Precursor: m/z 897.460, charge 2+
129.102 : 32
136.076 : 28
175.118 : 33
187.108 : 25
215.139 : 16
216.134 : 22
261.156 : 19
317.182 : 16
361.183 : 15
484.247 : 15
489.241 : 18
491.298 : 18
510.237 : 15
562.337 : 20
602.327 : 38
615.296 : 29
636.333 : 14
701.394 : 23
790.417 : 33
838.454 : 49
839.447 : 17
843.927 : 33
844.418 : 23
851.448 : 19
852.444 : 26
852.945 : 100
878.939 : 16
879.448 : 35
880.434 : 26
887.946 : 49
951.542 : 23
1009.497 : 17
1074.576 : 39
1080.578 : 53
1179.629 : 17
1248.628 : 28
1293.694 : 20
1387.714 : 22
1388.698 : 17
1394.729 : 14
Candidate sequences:
#1 VDGQTNVEIHVLQGER | 0.99
Elemental formula: C75H124N24O27
Bond coverage: 12 of 15
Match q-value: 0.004
Precursor neutral mass: 1792.905 Da
Termini: one end was not made by the enzyme
Residues whose order the peaks leave open: V1-D2, G3-Q4, G14-E15
Ion assignments:
129.102 : 32 unassigned
136.076 : 28 unassigned
175.118 : 33 y1
187.108 : 25 a2
215.139 : 16 unassigned
216.134 : 22 unassigned
261.156 : 19 unassigned
317.182 : 16 unassigned
361.183 : 15 y3
484.247 : 15 unassigned
489.241 : 18 y4
491.298 : 18 unassigned
510.237 : 15 unassigned
562.337 : 20 unassigned
602.327 : 38 y5
615.296 : 29 unassigned
636.333 : 14 unassigned
701.394 : 23 y6
790.417 : 33 y14²⁺
838.454 : 49 y7
839.447 : 17 unassigned
843.927 : 33 unassigned
844.418 : 23 unassigned
851.448 : 19 unassigned
852.444 : 26 unassigned
852.945 : 100 unassigned
878.939 : 16 unassigned
879.448 : 35 unassigned
880.434 : 26 unassigned
887.946 : 49 unassigned
951.542 : 23 y8
1009.497 : 17 unassigned
1074.576 : 39 unassigned
1080.578 : 53 y9
1179.629 : 17 y10
1248.628 : 28 unassigned
1293.694 : 20 y11
1387.714 : 22 unassigned
1388.698 : 17 unassigned
1394.729 : 14 y12

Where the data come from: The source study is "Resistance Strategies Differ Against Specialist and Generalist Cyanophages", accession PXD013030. Sample details: organism: Synechococcus; treatment: cyanophage infection. Proteins were cut into peptides with trypsin. The spectra come from Q Exactive, and fragmentation was by HCD.